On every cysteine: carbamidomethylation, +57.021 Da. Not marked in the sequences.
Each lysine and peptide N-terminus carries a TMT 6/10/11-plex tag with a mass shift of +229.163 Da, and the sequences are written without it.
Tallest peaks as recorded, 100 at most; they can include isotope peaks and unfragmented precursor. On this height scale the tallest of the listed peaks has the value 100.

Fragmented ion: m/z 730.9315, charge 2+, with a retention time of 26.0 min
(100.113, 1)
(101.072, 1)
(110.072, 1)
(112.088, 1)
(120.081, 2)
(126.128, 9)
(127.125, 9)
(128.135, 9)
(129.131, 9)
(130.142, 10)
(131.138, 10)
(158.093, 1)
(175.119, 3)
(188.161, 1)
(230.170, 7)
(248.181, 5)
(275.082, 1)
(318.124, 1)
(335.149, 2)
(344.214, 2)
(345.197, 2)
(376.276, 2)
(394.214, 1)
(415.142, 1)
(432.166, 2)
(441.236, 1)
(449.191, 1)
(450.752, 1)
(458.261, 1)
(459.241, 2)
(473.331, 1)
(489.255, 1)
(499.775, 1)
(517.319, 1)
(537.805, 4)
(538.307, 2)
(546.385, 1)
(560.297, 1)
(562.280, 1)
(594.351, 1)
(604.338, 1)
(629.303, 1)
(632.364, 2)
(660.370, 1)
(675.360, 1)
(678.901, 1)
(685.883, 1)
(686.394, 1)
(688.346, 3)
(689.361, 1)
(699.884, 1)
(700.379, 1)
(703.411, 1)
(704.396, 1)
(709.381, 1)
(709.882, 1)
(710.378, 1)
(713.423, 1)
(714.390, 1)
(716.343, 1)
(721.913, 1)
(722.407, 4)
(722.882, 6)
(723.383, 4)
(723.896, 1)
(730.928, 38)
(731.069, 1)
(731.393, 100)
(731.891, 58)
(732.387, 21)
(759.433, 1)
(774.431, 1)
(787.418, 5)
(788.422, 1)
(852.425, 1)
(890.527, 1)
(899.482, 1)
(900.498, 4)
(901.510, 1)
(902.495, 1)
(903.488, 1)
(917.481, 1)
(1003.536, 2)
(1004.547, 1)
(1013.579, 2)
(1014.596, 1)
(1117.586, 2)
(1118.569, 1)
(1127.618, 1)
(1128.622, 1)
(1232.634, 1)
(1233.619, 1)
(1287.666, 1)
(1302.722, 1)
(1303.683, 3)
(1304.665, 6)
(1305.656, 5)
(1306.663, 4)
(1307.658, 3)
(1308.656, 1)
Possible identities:
1. NNLSEQGLK | fairly confident
Molecular formula: C57[13C]8H111N15[15N]2O20; Theoretical neutral mass: 1459.8400 Da; Precursor mass error: +5.8 ppm; Intensity explained: 28%; Protein: Poly [ADP-ribose] polymerase (Parp10, A0A8I6AH37); Residues: 772-780; Species: Rattus norvegicus; Order taken from the database: S4-E5, G7-L8
Peak annotations:
- parent++, 730.928
- reporter, 130.142
- reporter, 131.138
- reporter, 129.131
- reporter, 127.125
- reporter, 128.135
- reporter, 126.128
- cleaved tag, 230.170
- b5, 787.418
- parent-NH3++, 722.407
- y1, 376.276
- b1, 344.214
- b5 isotope, 788.422
- b2, 458.261
- parent-H2O++, 721.913
- b2-NH3, 441.236
- y3, 546.385
- y6, 890.527
- immonium Q, 101.072

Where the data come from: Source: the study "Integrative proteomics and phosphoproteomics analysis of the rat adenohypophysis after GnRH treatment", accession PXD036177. The sample material stems from Rattus norvegicus. Conditions of this sample: material: adenohypophysis; multiplexed conditions: negative control and GnRH (gonadorelin) treated. Cleaved with trypsin. Data were collected with HCD fragmentation on Q Exactive HF.